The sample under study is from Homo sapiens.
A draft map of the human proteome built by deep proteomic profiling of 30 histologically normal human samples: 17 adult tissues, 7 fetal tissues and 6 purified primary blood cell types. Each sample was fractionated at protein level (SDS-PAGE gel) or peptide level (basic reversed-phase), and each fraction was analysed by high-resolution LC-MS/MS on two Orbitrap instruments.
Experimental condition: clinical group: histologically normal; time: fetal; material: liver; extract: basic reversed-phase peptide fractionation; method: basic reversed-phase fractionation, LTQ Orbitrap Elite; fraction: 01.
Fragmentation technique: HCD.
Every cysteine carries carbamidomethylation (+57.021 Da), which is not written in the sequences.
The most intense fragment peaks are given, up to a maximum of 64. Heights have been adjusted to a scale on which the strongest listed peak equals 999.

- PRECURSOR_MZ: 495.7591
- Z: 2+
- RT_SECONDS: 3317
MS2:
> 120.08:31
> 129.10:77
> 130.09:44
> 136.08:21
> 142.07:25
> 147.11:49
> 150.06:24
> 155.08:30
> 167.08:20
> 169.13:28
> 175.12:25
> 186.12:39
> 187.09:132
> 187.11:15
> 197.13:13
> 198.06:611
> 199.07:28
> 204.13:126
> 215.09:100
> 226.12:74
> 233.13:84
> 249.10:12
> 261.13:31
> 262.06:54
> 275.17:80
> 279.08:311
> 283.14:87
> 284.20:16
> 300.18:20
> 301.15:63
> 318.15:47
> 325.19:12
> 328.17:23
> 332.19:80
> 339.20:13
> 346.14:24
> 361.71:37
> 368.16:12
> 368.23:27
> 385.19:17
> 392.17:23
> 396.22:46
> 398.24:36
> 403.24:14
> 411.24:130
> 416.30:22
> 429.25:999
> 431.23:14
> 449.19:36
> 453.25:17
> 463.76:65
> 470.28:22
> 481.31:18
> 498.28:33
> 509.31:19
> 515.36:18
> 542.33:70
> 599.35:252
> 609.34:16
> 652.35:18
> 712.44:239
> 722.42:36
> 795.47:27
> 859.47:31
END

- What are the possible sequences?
  MM(ox)IGLPGAGK [95%]

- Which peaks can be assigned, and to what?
  y1 (147.11) | y2 (204.13) | y3 (275.17) | y4 (332.19) | y5 (429.25) | y6 (542.33) | y7 (599.35) | y7++ (300.18) | y8 (712.44) | y9 (859.47) | b2 (279.08) | b3 (392.17) | b4 (449.19) | y1-H2O (129.10) | y1-NH3 (130.09) | y2-H2O (186.12) | y2-NH3 (187.11) | y9-CH4SO (795.47) | b2-CH4SO (215.09) | b3-CH4SO (328.17) | b4-CH4SO (385.19) | b5-CH4SO (498.28) | b7-CH4SO (652.35) | precursor-CH4SO++ (463.76) | int(PG) (155.08) | int(PGA) (226.12) | int(M(ox)I-CO) (233.13) | int(M(ox)I) (261.13) | int(PGAG) (283.14) | int(IGL) (284.20) | int(M(ox)IG) (318.15) | int(GLPG) (325.19) | int(LPGA) (339.20) | int(M(ox)IGL) (431.23)

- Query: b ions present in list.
  b2, b3 and b4.

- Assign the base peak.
  The peak at m/z 429.25 is assigned to y5, which represents the last 5 residues (PGAGK), charge 1+.

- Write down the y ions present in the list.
  y1, y2, y3, y4, y5, y6, y7, y8 and y9.